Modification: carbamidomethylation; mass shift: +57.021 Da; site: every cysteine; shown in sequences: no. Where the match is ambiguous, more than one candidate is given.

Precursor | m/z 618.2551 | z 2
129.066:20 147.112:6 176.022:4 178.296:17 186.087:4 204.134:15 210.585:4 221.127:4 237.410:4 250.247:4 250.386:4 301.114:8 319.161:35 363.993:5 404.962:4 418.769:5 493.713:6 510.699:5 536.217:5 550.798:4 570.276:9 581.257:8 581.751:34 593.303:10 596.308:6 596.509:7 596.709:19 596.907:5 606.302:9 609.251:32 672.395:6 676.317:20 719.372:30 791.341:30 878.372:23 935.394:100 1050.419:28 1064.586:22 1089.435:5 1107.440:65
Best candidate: GAGDGSDEEVDGK [0.99]
PTMs: none
Calculated mass: 1234.4950 Da
Precursor error: +0.6 ppm
Intensity explained: 62%
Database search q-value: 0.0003
Protein: Myosin-9 (MYH9, P35579)
Protein positions: 1938-1950
Protein's organism: Homo sapiens
Observed mass: 1234.496 Da
Identified fragments: 935.394 y9+, 1107.440 y11+, 319.161 y3+, 609.251 precursor-H2O++, 791.341 y7+, 1050.419 y10+, 878.372 y8+, 676.317 y6+, 129.066 b2+, 204.134 y2+, 301.114 b4+, 147.112 y1+, 1089.435 y11-H2O+, 186.087 b3+

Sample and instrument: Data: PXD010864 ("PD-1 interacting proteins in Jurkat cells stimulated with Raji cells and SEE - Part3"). Organism(s): Homo sapiens. Conditions of this sample: strain: Jurkat T cells with Raji B cells; material: cell lysate; extract: Strep-Tactin affinity purification of PD-1 complexes. Protein digestion was performed with trypsin. The instrument used was Orbitrap Fusion Lumos. The software merged each recognised isotope cluster into one peak at charge 1.